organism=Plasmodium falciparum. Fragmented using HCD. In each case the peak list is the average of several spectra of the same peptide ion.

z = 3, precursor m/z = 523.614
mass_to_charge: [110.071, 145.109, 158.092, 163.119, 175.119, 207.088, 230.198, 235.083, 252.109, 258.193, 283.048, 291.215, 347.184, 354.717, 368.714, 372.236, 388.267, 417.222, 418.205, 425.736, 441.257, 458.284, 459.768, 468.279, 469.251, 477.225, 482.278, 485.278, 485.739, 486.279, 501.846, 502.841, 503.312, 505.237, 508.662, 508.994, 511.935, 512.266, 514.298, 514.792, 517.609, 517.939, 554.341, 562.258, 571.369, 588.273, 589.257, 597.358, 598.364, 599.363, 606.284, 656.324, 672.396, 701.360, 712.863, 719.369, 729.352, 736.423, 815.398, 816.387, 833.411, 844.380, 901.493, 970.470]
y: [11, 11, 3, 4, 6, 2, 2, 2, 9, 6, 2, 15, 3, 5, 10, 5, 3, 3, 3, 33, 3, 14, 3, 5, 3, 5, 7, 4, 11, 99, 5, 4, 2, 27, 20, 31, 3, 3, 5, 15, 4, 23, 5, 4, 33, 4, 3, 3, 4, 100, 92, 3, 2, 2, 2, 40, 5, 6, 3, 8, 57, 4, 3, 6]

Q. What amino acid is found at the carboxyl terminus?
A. That is arginine (R).

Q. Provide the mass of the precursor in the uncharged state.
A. It is 1567.820 Da, since (m/z − 1.00728) × 3 gives that value.

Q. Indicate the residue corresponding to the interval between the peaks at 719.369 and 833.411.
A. For a gap of 114.042, the match is asparagine (N), with residue mass 114.043.

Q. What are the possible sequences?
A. [iTRAQ4plex]-INNIHNITSNER (0.99)

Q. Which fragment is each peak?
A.
m/z 110.071: imm H
m/z 145.109: whole tag
m/z 158.092: y1-NH3
m/z 175.119: y1
m/z 230.198: a1
m/z 252.109: HN internal
m/z 258.193: b1
m/z 368.714: b5^2
m/z 372.236: b2
m/z 418.205: y3
m/z 425.736: b6^2
m/z 458.284: a3
m/z 469.251: b3-NH3
m/z 477.225: y8-NH3^2
m/z 482.278: b7^2
m/z 485.739: y8^2
m/z 486.279: b3
m/z 505.237: y4
m/z 517.609: prec-H2O^3
m/z 517.939: prec-NH3^3
m/z 571.369: a4
m/z 588.273: y5-H2O
m/z 589.257: y5-NH3
m/z 599.363: b4
m/z 606.284: y5
m/z 656.324: y11^2
m/z 701.360: y6-H2O
m/z 719.369: y6
m/z 736.423: b5
m/z 815.398: y7-H2O
m/z 816.387: y7-NH3
m/z 833.411: y7
m/z 970.470: y8